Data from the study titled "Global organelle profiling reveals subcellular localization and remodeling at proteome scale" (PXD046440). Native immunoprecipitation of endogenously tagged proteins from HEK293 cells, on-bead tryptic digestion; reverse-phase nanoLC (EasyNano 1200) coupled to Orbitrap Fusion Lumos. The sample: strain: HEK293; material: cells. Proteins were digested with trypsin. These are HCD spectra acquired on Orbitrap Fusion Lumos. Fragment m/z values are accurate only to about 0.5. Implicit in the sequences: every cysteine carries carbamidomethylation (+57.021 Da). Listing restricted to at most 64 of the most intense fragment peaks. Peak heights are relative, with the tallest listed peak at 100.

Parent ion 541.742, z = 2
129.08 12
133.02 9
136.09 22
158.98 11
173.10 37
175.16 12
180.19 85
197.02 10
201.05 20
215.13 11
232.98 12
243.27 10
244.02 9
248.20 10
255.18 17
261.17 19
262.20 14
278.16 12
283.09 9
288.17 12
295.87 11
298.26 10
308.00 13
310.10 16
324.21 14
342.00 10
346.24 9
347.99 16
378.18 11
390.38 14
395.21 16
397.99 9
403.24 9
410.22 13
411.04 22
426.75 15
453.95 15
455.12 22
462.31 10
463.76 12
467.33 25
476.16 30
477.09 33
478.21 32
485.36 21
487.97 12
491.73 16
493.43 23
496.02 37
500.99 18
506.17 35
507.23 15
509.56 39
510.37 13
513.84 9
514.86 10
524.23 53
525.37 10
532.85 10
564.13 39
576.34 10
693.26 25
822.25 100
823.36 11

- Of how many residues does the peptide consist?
  A total of 9 residues.

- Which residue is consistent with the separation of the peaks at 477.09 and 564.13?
  The residue mass of serine (S) is 87.03, which matches the gap of 87.04.

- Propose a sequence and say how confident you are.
  LM[Oxidation]EESSTNR [very strong]

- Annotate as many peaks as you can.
  822.25	y7+
564.13	y5+
477.09	y4+
693.26	y6+ or b6+
485.36	y8++
261.17	b2+
232.98	a2+
175.16	y1+
823.36	y7+ 13C
532.85	prec-H2O++